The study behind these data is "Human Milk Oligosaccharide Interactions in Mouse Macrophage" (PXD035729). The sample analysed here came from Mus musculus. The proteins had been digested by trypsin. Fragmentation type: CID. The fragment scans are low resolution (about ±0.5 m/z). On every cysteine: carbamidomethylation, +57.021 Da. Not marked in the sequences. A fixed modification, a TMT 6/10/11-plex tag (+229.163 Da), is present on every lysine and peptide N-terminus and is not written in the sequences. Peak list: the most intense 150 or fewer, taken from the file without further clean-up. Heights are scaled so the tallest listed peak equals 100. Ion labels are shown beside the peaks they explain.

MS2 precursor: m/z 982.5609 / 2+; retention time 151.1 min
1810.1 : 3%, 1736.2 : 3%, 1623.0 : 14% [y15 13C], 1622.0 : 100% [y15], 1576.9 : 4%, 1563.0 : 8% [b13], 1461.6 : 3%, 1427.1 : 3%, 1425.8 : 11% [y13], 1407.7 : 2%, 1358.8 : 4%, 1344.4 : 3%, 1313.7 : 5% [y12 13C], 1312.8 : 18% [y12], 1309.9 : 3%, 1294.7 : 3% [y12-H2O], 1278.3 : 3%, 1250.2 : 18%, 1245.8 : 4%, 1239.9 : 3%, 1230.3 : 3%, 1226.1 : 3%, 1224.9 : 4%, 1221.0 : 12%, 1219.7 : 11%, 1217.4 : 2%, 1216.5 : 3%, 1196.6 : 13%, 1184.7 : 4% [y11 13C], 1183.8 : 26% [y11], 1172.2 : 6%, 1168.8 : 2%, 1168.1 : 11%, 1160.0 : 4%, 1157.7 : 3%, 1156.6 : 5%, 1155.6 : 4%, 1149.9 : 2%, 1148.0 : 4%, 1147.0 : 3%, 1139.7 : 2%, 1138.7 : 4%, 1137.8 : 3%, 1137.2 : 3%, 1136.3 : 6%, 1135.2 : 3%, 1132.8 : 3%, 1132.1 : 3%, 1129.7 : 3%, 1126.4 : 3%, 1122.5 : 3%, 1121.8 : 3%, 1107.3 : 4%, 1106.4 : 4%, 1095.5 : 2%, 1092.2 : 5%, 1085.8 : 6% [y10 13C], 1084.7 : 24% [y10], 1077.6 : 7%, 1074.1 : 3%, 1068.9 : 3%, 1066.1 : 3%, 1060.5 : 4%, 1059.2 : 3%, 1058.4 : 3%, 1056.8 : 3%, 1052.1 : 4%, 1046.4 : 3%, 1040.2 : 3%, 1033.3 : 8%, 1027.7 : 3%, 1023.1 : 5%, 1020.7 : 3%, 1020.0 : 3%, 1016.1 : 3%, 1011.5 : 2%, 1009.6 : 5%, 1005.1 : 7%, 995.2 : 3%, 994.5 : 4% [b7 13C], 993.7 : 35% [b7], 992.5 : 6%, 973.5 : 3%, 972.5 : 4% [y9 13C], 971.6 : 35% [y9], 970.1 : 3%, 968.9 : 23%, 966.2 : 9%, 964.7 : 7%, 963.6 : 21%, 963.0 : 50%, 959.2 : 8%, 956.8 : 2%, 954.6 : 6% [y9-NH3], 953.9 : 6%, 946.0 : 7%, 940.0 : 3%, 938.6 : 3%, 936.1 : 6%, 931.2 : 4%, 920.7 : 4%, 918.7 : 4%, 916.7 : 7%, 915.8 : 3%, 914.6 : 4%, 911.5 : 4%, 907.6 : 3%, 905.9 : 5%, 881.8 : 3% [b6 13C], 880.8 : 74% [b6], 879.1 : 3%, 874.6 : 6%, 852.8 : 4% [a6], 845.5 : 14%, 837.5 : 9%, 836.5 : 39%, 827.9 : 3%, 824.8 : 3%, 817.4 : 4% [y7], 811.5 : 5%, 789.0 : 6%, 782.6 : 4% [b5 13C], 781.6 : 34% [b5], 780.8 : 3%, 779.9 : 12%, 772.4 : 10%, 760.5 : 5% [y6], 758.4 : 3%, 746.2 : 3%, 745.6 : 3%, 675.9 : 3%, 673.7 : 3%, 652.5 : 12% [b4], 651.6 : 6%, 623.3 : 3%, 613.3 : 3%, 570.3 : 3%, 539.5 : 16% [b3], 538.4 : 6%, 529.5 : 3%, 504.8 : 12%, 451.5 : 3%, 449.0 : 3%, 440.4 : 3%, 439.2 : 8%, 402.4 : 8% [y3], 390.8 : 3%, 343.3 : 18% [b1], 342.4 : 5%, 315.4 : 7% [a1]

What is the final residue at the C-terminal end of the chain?
That is arginine (R).

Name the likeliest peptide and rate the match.
LPVLEVLPGGGWDNLR [99%]

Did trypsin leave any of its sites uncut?
Zero missed sites.

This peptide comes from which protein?
Macrophage-expressed gene 1 protein (Mpeg1, A1L314), residues 40 to 55 (shared; other genes: 1).